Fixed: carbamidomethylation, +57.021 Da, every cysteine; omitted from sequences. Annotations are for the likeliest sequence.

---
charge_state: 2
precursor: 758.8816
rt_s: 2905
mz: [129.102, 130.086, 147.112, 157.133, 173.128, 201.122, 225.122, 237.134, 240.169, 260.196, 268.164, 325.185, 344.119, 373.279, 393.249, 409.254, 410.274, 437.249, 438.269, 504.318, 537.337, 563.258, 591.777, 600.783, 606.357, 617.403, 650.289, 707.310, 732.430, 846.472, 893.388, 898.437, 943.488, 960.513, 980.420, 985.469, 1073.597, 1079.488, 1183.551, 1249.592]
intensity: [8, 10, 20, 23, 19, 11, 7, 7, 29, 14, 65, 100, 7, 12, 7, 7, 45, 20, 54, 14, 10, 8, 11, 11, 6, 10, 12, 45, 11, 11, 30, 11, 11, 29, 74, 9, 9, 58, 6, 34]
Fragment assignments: [(147.11, "y1+"), (563.26, "y5+"), (650.29, "y6+"), (707.31, "y7+"), (893.39, "y8+"), (980.42, "y9+"), (1079.49, "y10+"), (1249.59, "y12+"), (268.16, "b2+"), (325.19, "b3+"), (438.27, "b4+"), (537.34, "b5+"), (129.10, "y1-H2O+"), (130.09, "y1-NH3+"), (606.36, "b6-H2O+"), (240.17, "a2+"), (410.27, "a4+")]
Best candidate: [+26.0157]-LQGIVSWGSGCAQK
Certainty: 0.90
Modified residues: an acetaldehyde adduct on the N-terminus; Precursor error: -1.2 ppm; Observed mass: 1515.749 Da; Order taken from the database: L1-Q2, G10-Q13

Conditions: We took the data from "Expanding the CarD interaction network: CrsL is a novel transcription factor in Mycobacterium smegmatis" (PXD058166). Taxon: Mycolicibacterium smegmatis. Recorded for this sample: material: cells; genotype: CarD-FLAG; treatment: anhydrotetracycline induction; dose: 1 ng/mL anhydrotetracycline; time: stationary phase (24 h); medium: Middlebrook 7H9 with 0.2% glycerol and 0.05% Tween 80; extract: anti-FLAG immunoprecipitation eluate. Digestion: trypsin. Setup: Orbitrap Fusion Lumos, HCD.